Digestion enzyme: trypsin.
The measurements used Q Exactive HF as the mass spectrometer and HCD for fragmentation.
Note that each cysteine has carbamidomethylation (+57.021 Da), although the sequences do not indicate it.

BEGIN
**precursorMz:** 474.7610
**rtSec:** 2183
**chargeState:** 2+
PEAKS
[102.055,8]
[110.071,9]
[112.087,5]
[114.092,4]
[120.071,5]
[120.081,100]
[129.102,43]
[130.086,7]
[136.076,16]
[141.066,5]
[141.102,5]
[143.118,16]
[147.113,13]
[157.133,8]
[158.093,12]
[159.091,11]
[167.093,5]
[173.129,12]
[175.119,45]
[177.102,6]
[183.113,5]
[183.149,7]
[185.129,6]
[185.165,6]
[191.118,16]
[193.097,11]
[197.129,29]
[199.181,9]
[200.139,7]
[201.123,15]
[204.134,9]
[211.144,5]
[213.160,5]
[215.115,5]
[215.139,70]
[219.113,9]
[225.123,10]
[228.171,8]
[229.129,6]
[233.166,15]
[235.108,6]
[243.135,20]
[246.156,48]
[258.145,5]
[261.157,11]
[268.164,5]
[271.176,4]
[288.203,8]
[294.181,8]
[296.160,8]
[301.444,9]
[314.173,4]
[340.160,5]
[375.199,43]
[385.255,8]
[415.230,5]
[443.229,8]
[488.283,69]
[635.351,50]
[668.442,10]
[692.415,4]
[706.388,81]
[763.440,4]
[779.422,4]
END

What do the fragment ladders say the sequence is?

For the precursor at m/z 474.7610 in charge state 2+, the neutral mass is 947.507 Da.

y ions, from the C-terminus, starting at water plus a proton (19.018):
y1 175.119: +156.101 = R
y2 246.156: +71.037 = A
y3 375.199: +129.043 = E
y4 488.283: +113.084 = L/I
y5 635.351: +147.068 = F
y6 706.388: +71.037 = A
Last y ion to MH+: 242.13 = tentatively E + L/I, or K + N, order unknown

b-ion ladder, read starting at the N-terminus, from a single proton (1.007):
b2 243.135: +242.128 = tentatively E + L/I, or K + N, order unknown
b3 314.173: +71.038 = A

The steps fix {242.128}AFLEAR, where a mass stands for residues that they leave open. Mass does not tell L from I, so L stands for either.

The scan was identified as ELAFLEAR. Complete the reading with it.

242.128 Da is EL, whose residues add up to 242.127.
Peptide mass: 947.508 Da (calculated).

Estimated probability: 99%
Interpreted peaks: [(175.119, "y(1)"), (246.156, "y(2)"), (375.199, "y(3)"), (488.283, "y(4)"), (635.351, "y(5)"), (706.388, "y(6)"), (243.135, "b(2)"), (314.173, "b(3)"), (158.093, "y(1)-NH3"), (229.129, "y(2)-NH3"), (225.123, "b(2)-H2O"), (296.160, "b(3)-H2O"), (443.229, "b(4)-H2O"), (102.055, "a(1)"), (215.139, "a(2)"), (157.133, "internal LA-CO"), (185.129, "internal LA"), (191.118, "internal AF-CO"), (219.113, "internal AF"), (112.087, "Imm-R-NH3"), (120.081, "Imm-F")]